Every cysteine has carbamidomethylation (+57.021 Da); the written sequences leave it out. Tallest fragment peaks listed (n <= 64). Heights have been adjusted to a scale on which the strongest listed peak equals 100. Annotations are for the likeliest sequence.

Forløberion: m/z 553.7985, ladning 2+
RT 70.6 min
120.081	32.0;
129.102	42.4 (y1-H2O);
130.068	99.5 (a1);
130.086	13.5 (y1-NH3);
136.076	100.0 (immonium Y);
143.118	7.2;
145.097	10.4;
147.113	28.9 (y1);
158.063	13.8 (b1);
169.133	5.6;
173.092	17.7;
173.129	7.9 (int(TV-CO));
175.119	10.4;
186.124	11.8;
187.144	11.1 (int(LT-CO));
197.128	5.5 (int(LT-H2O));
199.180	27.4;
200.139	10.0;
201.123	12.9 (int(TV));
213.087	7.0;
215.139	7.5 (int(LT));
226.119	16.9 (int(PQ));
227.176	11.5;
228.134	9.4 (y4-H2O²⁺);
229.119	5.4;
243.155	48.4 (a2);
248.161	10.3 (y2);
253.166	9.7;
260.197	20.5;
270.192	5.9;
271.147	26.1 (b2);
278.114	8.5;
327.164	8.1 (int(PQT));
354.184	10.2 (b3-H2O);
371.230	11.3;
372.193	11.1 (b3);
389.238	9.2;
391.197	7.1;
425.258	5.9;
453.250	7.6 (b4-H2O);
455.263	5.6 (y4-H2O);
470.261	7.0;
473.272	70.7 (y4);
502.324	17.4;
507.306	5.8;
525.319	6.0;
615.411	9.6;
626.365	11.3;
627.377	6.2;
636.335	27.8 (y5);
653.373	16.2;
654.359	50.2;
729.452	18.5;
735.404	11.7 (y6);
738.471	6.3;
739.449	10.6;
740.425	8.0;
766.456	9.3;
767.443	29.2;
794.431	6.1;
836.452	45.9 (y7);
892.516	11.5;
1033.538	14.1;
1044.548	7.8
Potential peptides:
* [+26.0157]-MLTVYPQTK (probable)
Mods: an acetaldehyde adduct on the N-terminus | Theoretical neutral mass: 1105.5842 Da | Precursor mass error: -1.6 ppm | Matched intensity: 57% | Bonds covered: 7 of 8 | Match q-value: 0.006 | Measured neutral mass: 1105.582 Da

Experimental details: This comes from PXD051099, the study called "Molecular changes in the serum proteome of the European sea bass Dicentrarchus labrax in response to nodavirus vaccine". Species of origin: Dicentrarchus labrax. Conditions of this sample: material: blood serum. Protein digestion was performed with trypsin. The instrument used was Orbitrap Exploris 480.